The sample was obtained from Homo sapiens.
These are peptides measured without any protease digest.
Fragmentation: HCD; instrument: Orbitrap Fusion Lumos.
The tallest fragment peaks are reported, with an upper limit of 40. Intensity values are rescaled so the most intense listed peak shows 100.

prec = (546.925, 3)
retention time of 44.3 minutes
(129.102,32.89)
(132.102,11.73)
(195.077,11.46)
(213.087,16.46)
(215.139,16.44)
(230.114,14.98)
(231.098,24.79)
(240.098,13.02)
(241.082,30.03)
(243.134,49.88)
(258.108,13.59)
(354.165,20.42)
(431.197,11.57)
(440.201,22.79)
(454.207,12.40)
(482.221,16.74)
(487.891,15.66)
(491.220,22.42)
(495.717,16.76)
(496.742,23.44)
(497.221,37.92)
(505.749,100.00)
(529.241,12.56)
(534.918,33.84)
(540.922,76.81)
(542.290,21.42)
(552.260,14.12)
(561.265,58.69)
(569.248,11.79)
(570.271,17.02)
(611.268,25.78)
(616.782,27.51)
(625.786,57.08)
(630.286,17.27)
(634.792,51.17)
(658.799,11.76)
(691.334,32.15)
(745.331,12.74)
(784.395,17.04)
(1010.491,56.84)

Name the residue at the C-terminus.
Leucine or isoleucine (L/I)

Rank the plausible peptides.
QELEEPEERHTEL [99%]

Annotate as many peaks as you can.
505.749 (y8^2+), 540.922 (precursor-H2O^3+), 561.265 (y9-H2O^2+), 625.786 (y10-H2O^2+), 1010.491 (y8), 634.792 (y10^2+), 243.134 (y2-H2O), 691.334 (y11^2+), 241.082 (b2-NH3), 611.268 (b5-H2O), 231.098 (TE internal), 496.742 (y8-H2O^2+), 354.165 (b3-NH3), 630.286 (b10-H2O^2+), 784.395 (y6), 570.271 (y9^2+), 482.221 (b4-H2O), 213.087 (TE-H2O internal), 230.114 (a2), 258.108 (b2), 240.098 (b2-H2O), 745.331 (b12-H2O^2+), 132.102 (y1)

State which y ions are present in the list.
y1, y6, y8, y9, y10 and y11.

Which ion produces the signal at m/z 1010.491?
The peak at m/z 1010.491 is assigned to y8, which represents the last 8 residues (PEERHTEL), charge 1+.

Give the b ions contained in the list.
b2.